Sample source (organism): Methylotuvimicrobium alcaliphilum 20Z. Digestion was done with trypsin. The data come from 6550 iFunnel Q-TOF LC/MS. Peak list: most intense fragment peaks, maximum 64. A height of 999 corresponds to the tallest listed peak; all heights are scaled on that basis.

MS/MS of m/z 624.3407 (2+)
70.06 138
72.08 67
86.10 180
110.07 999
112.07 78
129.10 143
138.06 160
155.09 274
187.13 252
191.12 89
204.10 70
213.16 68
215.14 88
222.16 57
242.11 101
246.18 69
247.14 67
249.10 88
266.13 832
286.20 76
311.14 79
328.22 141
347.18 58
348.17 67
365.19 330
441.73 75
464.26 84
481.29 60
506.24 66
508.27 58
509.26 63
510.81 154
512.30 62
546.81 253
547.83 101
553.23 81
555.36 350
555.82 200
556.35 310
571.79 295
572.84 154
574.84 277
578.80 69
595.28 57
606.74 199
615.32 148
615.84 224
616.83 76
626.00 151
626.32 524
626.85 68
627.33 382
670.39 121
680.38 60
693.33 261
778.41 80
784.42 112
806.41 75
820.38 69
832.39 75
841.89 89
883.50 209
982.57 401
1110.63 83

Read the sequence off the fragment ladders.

The precursor, m/z 624.3407 with charge state 2+, has neutral mass 1246.667 Da.

y ladder as read from the C-terminus, with water plus a proton (19.018) as the base:
y 555.36: +536.34 = a gap that this step does not resolve
y 670.39: +115.03 = D
y 784.42: +114.03 = N
y 883.50: +99.08 = V
y 982.57: +99.07 = V
y 1110.63: +128.06 = Q
Whole peptide (MH+) minus the last y ion: 137.04 = H

b series read N-terminus first; origin at a proton (1.007):
b2 266.13: +265.12 = possibly H + Q (order not shown)
b3 365.19: +99.06 = V
b4 464.26: +99.07 = V
b6 693.33: +229.07 = possibly D + N (order not shown)
b7 806.41: +113.08 = L/I
Delta mass, final b ion to full peptide (MH+ minus water): 423.25 = a gap that this step does not resolve

Combined: HQVVNDL{423.25}. These steps give only the mass of each gap. Mass does not tell L from I, so L stands for either.

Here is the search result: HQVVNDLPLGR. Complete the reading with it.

423.25 = PLGR (calculated 423.259)
The peptide's calculated mass is 1246.678 Da.

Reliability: high
Peak assignments:
| m/z | ion |
|---|---|
| 555.36 | y5 |
| 670.39 | y6 |
| 784.42 | y7 |
| 883.50 | y8 |
| 982.57 | y9 |
| 1110.63 | y10 |
| 555.82 | y10²⁺ |
| 266.13 | b2 |
| 365.19 | b3 |
| 464.26 | b4 |
| 693.33 | b6 |
| 806.41 | b7 |
| 546.81 | y10-H2O²⁺ |
| 249.10 | b2-NH3 |
| 347.18 | b3-H2O |
| 348.17 | b3-NH3 |
| 615.84 | parent-NH3²⁺ |
| 70.06 | immonium P |
| 72.08 | immonium V |
| 86.10 | immonium L/I |
| 110.07 | immonium H |